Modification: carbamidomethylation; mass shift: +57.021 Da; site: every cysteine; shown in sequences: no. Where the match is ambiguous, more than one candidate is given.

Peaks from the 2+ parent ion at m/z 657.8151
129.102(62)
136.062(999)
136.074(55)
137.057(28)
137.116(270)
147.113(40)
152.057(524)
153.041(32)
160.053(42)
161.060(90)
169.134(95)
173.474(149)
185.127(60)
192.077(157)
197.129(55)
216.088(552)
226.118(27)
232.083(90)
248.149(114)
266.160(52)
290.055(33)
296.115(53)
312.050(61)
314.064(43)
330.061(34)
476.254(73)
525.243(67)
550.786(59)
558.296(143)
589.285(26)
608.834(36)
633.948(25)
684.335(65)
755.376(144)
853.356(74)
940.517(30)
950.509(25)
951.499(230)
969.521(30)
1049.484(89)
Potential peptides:
1. K(+8.01)EPVAGS(+79.97)PFER(+10.01) | 99%
Elemental formula: C42[13C]12H86N9[15N]6O20P; Precursor mass error: +1.6 ppm; Intensity explained: 24%; Backbone bonds with an ion: 4 of 10; Protein match: Hypermethylated in cancer 2 protein (HIC2, Q96JB3); Location: 342-352; Measured neutral mass: 1313.616 Da
Peak assignments:
185.127	y1
248.149	b2-H2O
266.160	b2
476.254	y9-H3PO4^2+
525.243	y9^2+
558.296	y4
608.834	precursor-H3PO4^2+
684.335	y6-H3PO4
755.376	y7-H3PO4
853.356	y7
951.499	y9-H3PO4
1049.484	y9

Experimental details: Taxon: Homo sapiens. The mass spectrometer was Orbitrap Fusion.